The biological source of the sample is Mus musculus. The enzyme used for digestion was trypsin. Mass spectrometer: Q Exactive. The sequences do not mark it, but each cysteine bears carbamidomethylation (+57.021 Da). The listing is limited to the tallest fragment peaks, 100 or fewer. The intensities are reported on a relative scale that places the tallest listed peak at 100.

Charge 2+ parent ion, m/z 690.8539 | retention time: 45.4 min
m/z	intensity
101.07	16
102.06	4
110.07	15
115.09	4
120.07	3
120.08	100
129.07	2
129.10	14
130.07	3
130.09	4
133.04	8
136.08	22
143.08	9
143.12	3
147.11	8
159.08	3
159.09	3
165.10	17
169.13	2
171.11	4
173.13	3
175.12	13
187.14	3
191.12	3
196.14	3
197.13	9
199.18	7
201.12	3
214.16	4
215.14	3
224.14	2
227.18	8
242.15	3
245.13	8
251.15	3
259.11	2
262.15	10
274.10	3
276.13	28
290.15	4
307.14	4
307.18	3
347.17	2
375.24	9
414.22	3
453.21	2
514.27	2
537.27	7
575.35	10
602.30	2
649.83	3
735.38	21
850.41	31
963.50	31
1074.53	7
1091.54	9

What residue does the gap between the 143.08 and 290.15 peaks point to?
Here the gap is 147.07, a match for phenylalanine (F) with its residue mass of 147.07.

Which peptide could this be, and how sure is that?
AAFQLDCSILSR 0.99

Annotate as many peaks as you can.
101.07: imm Q | 115.09: a2 | 120.08: imm F | 133.04: imm C(cam) | 143.08: b2 | 173.13: internal-SI-CO | 175.12: y1 | 199.18: internal-IL-CO | 201.12: internal-SI | 214.16: internal-QL-CO | 227.18: internal-IL | 242.15: internal-QL | 245.13: y2-NH3 | 262.15: y2 | 276.13: internal-FQ | 290.15: b3 | 347.17: internal-AFQ | 375.24: y3 | 514.27: b5-NH3 | 537.27: y9-H2O^2+ | 575.35: y5 | 735.38: y6 | 850.41: y7 | 963.50: y8 | 1074.53: y9-NH3

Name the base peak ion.
You are looking at imm F at m/z 120.08, which corresponds to the immonium ion of phenylalanine.

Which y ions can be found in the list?
y1, y2, y3, y5, y6, y7 and y8.